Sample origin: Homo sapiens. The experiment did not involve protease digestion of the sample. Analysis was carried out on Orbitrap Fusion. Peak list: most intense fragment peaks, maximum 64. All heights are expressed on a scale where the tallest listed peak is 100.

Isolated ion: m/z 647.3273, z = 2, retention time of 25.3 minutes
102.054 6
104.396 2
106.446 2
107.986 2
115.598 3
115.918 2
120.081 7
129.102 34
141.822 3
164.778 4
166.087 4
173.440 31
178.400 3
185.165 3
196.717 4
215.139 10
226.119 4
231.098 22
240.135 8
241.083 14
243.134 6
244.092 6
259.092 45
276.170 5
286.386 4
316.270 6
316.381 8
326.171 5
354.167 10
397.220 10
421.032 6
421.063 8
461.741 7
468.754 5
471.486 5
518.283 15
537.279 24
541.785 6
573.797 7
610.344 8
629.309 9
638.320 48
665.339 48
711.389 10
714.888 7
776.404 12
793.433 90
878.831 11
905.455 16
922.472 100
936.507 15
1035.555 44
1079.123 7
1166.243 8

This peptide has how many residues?
The peptide has 10 residues.

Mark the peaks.
m/z 166.087: y1 +F
m/z 537.279: y4 +RNT
m/z 665.339: y5 +Q
m/z 793.433: y6 +K
m/z 397.220: y6++
m/z 922.472: y7 +E
m/z 461.741: y7++
m/z 1035.555: y8 +I
m/z 518.283: y8++
m/z 259.092: b2 +EE
m/z 629.309: b5 +IEK
m/z 776.404: y6-NH3
m/z 905.455: y7-NH3
m/z 573.797: y9-H2O++
m/z 241.083: b2-H2O
m/z 354.167: b3-H2O
m/z 102.054: a1
m/z 231.098: a2
m/z 638.320: precursor-H2O++
m/z 215.139: int EI-CO
m/z 243.134: int EI
m/z 120.081: imm(F)

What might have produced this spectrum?
EEIEKQRNTF
Conf.: firm
Not ruled out: -

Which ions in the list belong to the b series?
b2 and b5.

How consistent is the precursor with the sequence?
We calculate m/z 647.3253, so the error is +3.1 ppm.